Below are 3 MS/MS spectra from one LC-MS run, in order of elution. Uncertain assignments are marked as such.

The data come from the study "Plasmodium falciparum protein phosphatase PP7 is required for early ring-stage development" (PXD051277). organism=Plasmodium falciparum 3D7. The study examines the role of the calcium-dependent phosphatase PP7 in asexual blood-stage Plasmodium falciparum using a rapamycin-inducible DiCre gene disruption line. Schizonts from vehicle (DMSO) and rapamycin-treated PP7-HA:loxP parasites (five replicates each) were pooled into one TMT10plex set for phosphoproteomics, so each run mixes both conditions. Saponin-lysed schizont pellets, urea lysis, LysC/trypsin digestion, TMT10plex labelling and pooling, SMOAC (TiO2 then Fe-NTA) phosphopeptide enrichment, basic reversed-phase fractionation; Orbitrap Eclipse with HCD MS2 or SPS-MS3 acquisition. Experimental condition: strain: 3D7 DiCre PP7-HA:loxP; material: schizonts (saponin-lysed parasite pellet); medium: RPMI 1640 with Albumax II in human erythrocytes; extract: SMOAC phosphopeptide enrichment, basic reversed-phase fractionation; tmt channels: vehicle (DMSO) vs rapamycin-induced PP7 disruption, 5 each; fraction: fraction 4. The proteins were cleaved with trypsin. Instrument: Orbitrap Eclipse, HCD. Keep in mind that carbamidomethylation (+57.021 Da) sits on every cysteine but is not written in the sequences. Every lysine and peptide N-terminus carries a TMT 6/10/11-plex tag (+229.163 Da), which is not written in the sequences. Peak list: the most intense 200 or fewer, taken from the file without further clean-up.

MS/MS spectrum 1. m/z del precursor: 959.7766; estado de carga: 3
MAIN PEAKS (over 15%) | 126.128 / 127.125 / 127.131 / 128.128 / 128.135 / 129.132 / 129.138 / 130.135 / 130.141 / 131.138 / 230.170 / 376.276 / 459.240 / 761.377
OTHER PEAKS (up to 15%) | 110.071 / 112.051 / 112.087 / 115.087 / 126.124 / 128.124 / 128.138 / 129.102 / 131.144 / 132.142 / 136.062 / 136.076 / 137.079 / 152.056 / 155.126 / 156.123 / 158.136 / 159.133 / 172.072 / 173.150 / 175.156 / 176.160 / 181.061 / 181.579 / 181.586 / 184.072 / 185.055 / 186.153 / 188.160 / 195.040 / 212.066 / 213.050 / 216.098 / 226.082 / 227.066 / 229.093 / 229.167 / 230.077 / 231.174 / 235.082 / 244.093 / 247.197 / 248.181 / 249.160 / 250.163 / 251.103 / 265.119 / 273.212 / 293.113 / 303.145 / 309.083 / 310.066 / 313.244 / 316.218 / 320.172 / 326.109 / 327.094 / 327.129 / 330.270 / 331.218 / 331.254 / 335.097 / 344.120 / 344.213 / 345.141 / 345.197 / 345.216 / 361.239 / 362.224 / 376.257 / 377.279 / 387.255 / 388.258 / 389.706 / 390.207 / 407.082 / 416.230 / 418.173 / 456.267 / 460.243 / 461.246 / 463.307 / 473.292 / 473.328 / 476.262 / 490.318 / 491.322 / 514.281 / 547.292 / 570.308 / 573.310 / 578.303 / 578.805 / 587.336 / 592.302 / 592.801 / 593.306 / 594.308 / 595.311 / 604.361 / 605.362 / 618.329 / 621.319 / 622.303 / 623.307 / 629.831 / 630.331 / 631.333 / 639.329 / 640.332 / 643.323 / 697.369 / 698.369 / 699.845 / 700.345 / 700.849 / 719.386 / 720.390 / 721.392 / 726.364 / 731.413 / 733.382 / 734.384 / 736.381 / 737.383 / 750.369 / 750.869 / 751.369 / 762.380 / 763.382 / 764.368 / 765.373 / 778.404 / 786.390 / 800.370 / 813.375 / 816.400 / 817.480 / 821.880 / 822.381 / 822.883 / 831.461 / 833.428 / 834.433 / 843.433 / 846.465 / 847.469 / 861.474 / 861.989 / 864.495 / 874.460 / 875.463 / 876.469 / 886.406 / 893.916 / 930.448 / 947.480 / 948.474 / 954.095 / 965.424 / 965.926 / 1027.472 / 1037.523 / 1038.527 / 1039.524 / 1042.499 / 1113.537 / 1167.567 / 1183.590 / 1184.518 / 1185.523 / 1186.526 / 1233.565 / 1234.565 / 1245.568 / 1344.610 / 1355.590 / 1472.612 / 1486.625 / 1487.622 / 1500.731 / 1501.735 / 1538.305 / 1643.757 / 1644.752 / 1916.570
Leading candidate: NDYRIYETNEDGNDNNDNNK via the M+2 peak
Assignment confidence: probable
Ions assigned:
376.276: y1+
490.318: y2+
604.361: y3+
719.386: y4+
833.428: y5+
947.480: y6+
1233.565: y9+
344.213: b1+
459.240: b2+
622.303: b3+
778.404: b4+
389.706: b4++
1183.590: b7+
592.302: b7++
699.845: b9++
764.368: b10++
821.880: b11++
473.292: y2-NH3+
587.336: y3-NH3+
816.400: y5-NH3+
930.448: y6-NH3+
761.377: b4-NH3+
874.460: b5-NH3+
1037.523: b6-NH3+
813.375: b11-NH3++
316.218: a1+
594.308: a3+
327.129: internal-ETN-H2O
344.120: internal-NDN
345.141: internal-ETN
112.087: imm R-NH3
136.076: imm Y
230.170: intact tag
126.124: tag reporter
126.128: tag reporter
127.125: tag reporter
127.131: tag reporter
128.124: tag reporter
128.128: tag reporter
128.135: tag reporter
128.138: tag reporter
129.132: tag reporter
129.138: tag reporter
130.135: tag reporter
130.141: tag reporter
131.138: tag reporter
131.144: tag reporter
132.142: tag reporter 13C
137.079: imm Y 13C
231.174: intact tag 13C
345.216: b1+ 13C
377.279: y1+ 13C
390.207: b4++ 13C
460.243: b2+ 13C
461.246: b2+ 13C2
491.322: y2+ 13C
592.801: b7++ 13C
593.306: b7++ 13C2
595.311: a3+ 13C
605.362: y3+ 13C
623.307: b3+ 13C
700.345: b9++ 13C
700.849: b9++ 13C2
720.390: y4+ 13C
721.392: y4+ 13C2
762.380: b4-NH3+ 13C
763.382: b4-NH3+ 13C2
822.381: b11++ 13C
822.883: b11++ 13C2
834.433: y5+ 13C
875.463: b5-NH3+ 13C
876.469: b5-NH3+ 13C2
1038.527: b6-NH3+ 13C
1039.524: b6-NH3+ 13C2
1234.565: y9+ 13C

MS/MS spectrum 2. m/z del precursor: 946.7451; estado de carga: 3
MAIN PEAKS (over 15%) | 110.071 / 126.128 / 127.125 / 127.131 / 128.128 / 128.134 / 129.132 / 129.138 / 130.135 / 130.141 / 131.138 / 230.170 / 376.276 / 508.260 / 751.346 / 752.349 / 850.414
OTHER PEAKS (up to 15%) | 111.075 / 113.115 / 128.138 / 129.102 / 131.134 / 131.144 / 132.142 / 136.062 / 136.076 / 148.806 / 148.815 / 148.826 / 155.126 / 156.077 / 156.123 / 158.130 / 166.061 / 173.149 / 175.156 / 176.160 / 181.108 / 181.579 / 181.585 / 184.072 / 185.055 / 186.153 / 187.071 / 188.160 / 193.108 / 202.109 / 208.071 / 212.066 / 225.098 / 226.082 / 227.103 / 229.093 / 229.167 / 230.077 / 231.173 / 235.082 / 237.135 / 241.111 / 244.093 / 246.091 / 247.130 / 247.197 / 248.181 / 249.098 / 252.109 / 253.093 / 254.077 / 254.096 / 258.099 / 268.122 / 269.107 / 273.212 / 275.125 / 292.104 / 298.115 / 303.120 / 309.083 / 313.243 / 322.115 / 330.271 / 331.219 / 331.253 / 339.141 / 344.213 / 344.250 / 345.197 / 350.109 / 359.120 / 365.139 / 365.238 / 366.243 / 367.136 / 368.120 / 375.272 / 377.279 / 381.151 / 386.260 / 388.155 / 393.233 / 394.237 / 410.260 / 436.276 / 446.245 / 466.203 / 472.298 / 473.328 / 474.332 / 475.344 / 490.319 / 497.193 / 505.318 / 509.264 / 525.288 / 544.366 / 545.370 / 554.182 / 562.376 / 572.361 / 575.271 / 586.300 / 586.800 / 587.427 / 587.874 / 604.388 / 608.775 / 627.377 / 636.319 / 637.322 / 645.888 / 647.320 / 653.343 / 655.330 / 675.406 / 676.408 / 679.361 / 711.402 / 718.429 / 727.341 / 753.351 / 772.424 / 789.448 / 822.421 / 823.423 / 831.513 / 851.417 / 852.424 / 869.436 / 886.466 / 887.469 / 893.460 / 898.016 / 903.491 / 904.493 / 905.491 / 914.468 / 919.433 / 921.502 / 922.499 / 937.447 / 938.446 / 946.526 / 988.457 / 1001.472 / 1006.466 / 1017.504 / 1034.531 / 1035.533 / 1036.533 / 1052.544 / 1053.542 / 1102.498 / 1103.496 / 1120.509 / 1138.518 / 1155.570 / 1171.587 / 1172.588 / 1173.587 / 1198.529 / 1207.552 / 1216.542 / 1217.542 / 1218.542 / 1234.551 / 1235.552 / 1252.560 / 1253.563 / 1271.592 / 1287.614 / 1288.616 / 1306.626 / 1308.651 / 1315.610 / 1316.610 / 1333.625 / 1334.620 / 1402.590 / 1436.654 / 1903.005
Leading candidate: YDQDVSS(ph)NNVHHMNNMS(ph)VK via the M+1 peak
Assignment confidence: probable
Other candidates: YDQDVS(ph)SNNVHHMNNMS(ph)VK via the M+1 peak [outside chance]
Ions assigned, assuming the first:
376.276: y1+
475.344: y2+
1001.472: y6+
393.233: b1+
508.260: b2+
636.319: b3+
751.346: b4+
850.414: b5+
937.447: b6+
544.366: y3-H3PO4+
675.406: y4-H3PO4+
789.448: y5-H3PO4+
903.491: y6-H3PO4+
1034.531: y7-H3PO4+
1171.587: y8-H3PO4+
586.300: y8-H3PO4++
1308.651: y9-H3PO4+
919.433: b6-H2O+
1006.466: b7-H3PO4+
1120.509: b8-H3PO4+
1234.551: b9-H3PO4+
1333.625: b10-H3PO4+
365.238: a1+
822.421: a5+
229.093: internal-NN
237.135: internal-VH
241.111: internal-HM-CO
244.093: internal-DQ
246.091: internal-MN
247.130: internal-HH-CO
269.107: internal-HM
275.125: internal-HH
359.120: internal-DQD
497.193: internal-HMNN
110.071: imm H
136.076: imm Y
230.170: intact tag
126.128: tag reporter
127.125: tag reporter
127.131: tag reporter
128.128: tag reporter
128.134: tag reporter
128.138: tag reporter
129.132: tag reporter
129.138: tag reporter
130.135: tag reporter
130.141: tag reporter
131.134: tag reporter
131.138: tag reporter
131.144: tag reporter
111.075: imm H 13C
132.142: tag reporter 13C
231.173: intact tag 13C
366.243: a1+ 13C
377.279: y1+ 13C
394.237: b1+ 13C
509.264: b2+ 13C
545.370: y3-H3PO4+ 13C
586.800: y8-H3PO4++ 13C
637.322: b3+ 13C
676.408: y4-H3PO4+ 13C
752.349: b4+ 13C
753.351: b4+ 13C2
823.423: a5+ 13C
851.417: b5+ 13C
852.424: b5+ 13C2
904.493: y6-H3PO4+ 13C
905.491: y6-H3PO4+ 13C2
938.446: b6+ 13C
1035.533: y7-H3PO4+ 13C
1036.533: y7-H3PO4+ 13C2
1172.588: y8-H3PO4+ 13C
1173.587: y8-H3PO4+ 13C2
1235.552: b9-H3PO4+ 13C
1334.620: b10-H3PO4+ 13C

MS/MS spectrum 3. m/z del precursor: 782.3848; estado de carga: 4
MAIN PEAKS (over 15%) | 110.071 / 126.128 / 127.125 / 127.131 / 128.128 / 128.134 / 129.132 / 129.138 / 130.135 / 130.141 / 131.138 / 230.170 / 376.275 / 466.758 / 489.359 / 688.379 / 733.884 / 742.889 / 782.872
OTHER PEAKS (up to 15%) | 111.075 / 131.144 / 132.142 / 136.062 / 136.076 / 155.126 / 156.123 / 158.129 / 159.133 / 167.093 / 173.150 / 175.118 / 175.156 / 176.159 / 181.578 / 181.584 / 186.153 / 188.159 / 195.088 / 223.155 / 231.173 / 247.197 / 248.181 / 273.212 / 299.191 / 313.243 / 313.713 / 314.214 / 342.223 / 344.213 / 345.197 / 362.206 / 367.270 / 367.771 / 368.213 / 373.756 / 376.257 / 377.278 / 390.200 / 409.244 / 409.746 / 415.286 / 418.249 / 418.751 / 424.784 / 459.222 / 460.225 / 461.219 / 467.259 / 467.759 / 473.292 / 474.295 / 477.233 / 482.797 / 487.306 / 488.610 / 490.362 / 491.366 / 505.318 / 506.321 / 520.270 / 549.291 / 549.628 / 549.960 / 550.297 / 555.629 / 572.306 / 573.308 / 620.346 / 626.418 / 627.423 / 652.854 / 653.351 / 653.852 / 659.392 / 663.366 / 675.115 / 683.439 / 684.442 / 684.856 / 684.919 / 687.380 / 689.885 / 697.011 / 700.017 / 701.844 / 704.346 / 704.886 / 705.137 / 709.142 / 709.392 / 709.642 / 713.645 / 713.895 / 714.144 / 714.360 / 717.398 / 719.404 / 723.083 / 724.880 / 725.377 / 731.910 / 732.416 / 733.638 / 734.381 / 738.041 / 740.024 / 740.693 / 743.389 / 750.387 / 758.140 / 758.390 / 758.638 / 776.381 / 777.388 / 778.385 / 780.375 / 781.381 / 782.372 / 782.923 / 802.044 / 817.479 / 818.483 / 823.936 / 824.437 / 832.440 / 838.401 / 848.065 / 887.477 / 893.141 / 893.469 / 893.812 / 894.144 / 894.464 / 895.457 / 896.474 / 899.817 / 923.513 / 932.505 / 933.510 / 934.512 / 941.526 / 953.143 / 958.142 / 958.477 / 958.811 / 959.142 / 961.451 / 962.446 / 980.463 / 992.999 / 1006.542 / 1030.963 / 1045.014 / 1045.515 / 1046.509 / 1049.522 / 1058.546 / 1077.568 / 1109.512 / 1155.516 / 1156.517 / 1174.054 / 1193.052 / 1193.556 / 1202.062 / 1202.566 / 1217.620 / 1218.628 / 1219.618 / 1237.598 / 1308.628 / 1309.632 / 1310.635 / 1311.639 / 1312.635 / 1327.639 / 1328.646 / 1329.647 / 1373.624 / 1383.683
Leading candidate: DKDN(deam)GKDS(ph)DYYDEEGHIK via the M+1 peak
Assignment confidence: favoured
Ions assigned:
376.275: y1+
489.359: y2+
626.418: y3+
313.713: y3++
683.439: y4+
342.223: y4++
941.526: y6+
1219.618: y8+
345.197: b1+
817.479: b3+
409.244: b3++
932.505: b4+
466.758: b4++
923.513: y6-H2O+
520.270: y7-NH3++
110.071: imm H
136.076: imm Y
230.170: intact tag
126.128: tag reporter
127.125: tag reporter
127.131: tag reporter
128.128: tag reporter
128.134: tag reporter
129.132: tag reporter
129.138: tag reporter
130.135: tag reporter
130.141: tag reporter
131.138: tag reporter
131.144: tag reporter
111.075: imm H 13C
132.142: tag reporter 13C
231.173: intact tag 13C
314.214: y3++ 13C
377.278: y1+ 13C
409.746: b3++ 13C
467.259: b4++ 13C
467.759: b4++ 13C2
490.362: y2+ 13C
491.366: y2+ 13C2
627.423: y3+ 13C
684.442: y4+ 13C
818.483: b3+ 13C
933.510: b4+ 13C
934.512: b4+ 13C2